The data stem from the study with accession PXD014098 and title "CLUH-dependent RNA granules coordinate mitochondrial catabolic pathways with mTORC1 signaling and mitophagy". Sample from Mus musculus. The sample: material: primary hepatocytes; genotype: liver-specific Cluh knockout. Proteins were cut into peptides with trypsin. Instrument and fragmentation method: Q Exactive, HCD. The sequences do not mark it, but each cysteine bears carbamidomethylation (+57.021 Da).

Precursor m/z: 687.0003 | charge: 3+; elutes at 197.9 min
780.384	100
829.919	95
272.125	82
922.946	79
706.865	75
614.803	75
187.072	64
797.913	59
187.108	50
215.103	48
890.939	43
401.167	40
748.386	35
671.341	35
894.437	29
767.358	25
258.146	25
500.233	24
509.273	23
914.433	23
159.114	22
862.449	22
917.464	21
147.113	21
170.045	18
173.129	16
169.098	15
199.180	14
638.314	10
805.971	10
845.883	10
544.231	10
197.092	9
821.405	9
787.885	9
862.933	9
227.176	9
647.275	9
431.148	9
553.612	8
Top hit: (fo)-SVGEVM(ox)AIGRTFEESFQK [more likely than not, 75%]; else S(fo)VGEVM(ox)AIGRTFEESFQK [less likely, 15%]
Positional isomers that this scan does not fully resolve.
Protein match: Carbamoyl-phosphate synthase [ammonia], mitochondrial (Cps1, Q8C196)
Residues: 794-811
Identified fragments (best match): y13++ at 780.384; y14++ at 829.919; b3 at 272.125; y16++ at 922.946; y12++ at 706.865; y10++ at 614.803; int(GE) at 187.072; y14-CH4SO++ at 797.913; a2 at 187.108; b2 at 215.103; b4 at 401.167; y13-CH4SO++ at 748.386; y11++ at 671.341; y15++ at 894.437; y6 at 767.358; y2-NH3 at 258.146; b5 at 500.233; y4 at 509.273; y7 at 914.433; y1 at 147.113; y5 at 638.314; b2-H2O at 197.092; y14-NH3++ at 821.405; b6 at 647.275